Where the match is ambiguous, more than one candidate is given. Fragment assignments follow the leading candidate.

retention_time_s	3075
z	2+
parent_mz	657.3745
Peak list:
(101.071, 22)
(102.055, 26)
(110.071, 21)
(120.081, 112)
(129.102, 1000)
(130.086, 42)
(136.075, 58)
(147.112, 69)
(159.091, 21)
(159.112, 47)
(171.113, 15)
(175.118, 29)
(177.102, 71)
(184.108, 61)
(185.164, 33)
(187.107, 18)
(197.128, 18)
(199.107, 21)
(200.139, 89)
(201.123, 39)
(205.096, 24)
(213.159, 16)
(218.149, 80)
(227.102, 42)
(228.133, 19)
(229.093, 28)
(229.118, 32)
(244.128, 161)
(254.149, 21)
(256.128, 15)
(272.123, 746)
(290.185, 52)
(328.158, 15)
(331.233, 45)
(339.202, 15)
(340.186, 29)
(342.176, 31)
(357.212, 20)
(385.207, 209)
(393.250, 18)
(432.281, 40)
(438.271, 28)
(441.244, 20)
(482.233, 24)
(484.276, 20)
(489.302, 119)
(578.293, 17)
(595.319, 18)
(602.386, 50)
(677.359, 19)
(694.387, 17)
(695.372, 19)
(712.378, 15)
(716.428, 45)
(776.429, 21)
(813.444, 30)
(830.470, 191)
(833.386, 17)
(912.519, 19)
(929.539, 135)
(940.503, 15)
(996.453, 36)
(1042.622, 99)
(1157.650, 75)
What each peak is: y1 +K = 147.11; y2 +A = 218.15; y3 +I = 331.23; y4 +T = 432.28; y5 +G = 489.30; y6 +L = 602.39; y7 +N = 716.43; y8 +N = 830.47; y9 +V = 929.54; y10 +L = 1042.62; y11 +D = 1157.65; b2 +(+57.02)-VD = 272.12; b3 +L = 385.21; b4 +V = 484.28; y1-NH3 = 130.09; y2-H2O = 200.14; y2-NH3 = 201.12; y8-NH3 = 813.44; y9-NH3 = 912.52; a1 = 129.10; a2 = 244.13; a3 = 357.21; int. LG = 171.11; int. LV-CO = 185.16; int. LV = 213.16; int. NL = 228.13; int. NN = 229.09; int. DL = 229.12; int. VNN = 328.16; int. NNL = 342.18; int. LVNN = 441.24
Likeliest peptide: (+57.02)-VDLVNNLGTIAK (confidence 0.85)
Modifications: carbamidomethylation on the N-terminus
Chemical formula: C57H100N16O19
Monoisotopic mass: 1312.7351 Da
Protein match: Heat shock protein 90 (Q5DK78)
Protein positions: 66-77
Species: Phaeodactylum tricornutum
Neutral mass: 1312.734 Da
Order not fixed by the main ion series: none

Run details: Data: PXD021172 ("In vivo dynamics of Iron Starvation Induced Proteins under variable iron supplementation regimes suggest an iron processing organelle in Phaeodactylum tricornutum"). Taxon: Phaeodactylum tricornutum. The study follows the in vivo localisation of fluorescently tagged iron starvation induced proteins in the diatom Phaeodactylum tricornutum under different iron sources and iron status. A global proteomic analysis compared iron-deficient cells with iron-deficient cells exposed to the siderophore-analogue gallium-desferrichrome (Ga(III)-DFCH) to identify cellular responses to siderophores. Sample conditions: material: cells. The proteins had been digested by trypsin. Instrument | Q Exactive Plus.